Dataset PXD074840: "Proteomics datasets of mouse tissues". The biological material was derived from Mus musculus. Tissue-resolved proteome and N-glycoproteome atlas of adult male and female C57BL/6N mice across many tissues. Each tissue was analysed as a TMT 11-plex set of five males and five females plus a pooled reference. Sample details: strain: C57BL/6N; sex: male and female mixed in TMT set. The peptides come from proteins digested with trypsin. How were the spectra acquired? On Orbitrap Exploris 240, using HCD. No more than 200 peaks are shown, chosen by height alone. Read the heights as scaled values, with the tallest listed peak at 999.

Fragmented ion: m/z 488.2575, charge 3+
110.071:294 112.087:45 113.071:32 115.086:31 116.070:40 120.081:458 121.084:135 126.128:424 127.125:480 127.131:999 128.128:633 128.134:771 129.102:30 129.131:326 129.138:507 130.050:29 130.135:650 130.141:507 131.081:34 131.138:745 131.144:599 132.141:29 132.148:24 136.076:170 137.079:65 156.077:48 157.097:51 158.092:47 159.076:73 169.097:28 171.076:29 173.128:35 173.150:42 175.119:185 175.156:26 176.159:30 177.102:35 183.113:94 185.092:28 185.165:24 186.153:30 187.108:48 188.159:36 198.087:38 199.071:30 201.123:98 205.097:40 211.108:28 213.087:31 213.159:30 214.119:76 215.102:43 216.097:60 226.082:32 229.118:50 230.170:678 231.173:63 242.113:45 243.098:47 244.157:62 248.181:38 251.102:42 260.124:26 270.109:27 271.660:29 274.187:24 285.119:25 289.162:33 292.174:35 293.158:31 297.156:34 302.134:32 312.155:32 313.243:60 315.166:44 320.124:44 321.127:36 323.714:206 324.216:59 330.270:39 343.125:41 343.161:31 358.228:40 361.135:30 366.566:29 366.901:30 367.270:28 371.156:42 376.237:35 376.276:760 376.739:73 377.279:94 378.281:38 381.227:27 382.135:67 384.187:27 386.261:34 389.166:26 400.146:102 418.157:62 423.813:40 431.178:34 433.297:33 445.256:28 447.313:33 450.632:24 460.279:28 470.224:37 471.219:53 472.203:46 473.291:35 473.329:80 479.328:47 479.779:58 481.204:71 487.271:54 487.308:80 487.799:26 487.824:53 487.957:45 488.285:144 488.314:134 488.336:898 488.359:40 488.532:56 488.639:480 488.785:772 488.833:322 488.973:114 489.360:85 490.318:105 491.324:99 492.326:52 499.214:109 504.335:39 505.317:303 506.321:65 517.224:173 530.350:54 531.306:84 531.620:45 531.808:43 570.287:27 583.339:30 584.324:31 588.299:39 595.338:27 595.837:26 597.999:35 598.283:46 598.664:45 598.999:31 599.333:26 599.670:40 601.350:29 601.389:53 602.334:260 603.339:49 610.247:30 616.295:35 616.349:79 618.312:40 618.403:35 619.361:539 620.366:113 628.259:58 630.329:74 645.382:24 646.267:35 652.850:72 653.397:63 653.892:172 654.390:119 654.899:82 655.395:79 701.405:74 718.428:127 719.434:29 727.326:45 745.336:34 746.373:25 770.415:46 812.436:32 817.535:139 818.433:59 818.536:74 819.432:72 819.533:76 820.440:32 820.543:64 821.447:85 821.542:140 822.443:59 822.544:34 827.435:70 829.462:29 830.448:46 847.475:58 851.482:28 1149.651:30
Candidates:
1. VGGTSDVEVNEK(+229.16) | 99%
Mods: a TMT 6/10/11-plex tag on K12
Elemental formula: C58[13C]4H104N15[15N]O24
Theoretical neutral mass: 1461.7514 Da
Matched intensity: 51%
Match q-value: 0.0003
Source protein: 60 kDa heat shock protein, mitochondrial (Hspd1, P63038)
Location: 406-417
Observed mass: 1461.751 Da
Labelled peaks:
- 126.128: tag reporter
- 127.125: tag reporter
- 127.131: tag reporter
- 128.128: tag reporter
- 128.134: tag reporter
- 129.131: tag reporter
- 129.138: tag reporter
- 130.135: tag reporter
- 130.141: tag reporter
- 131.138: tag reporter
- 131.144: tag reporter
- 132.141: tag reporter+i
- 132.148: tag reporter+i
- 157.097: b2
- 198.087: internal GGT-18
- 214.119: b3
- 216.097: internal GGT
- 230.170: cleaved tag
- 231.173: cleaved tag+i
- 244.157: y2-18^2
- 297.156: b4-18
- 302.134: internal SDV
- 315.166: b4
- 343.161: internal EVN
- 361.135: internal GTSD
- 376.276: y1
- 377.279: y1+i
- 378.281: y1+2i
- 384.187: b5-18
- 431.178: internal SDVE
- 472.203: internal EVNE
- 487.308: y2-18
- 499.214: b6-18
- 505.317: y2
- 506.321: y2+i
- 517.224: b6
- 588.299: a7
- 598.283: b7-18
- 601.350: y3-18
- 602.334: y3-17
- 603.339: y3-17+i
- 616.295: b7
- 619.361: y3
- 620.366: y3+i
- 701.405: y4-17
- 718.428: y4
- 719.434: y4+i
- 727.326: b8-18
- 745.336: b8
- 829.462: y5-18
- 830.448: y5-17
- 847.475: y5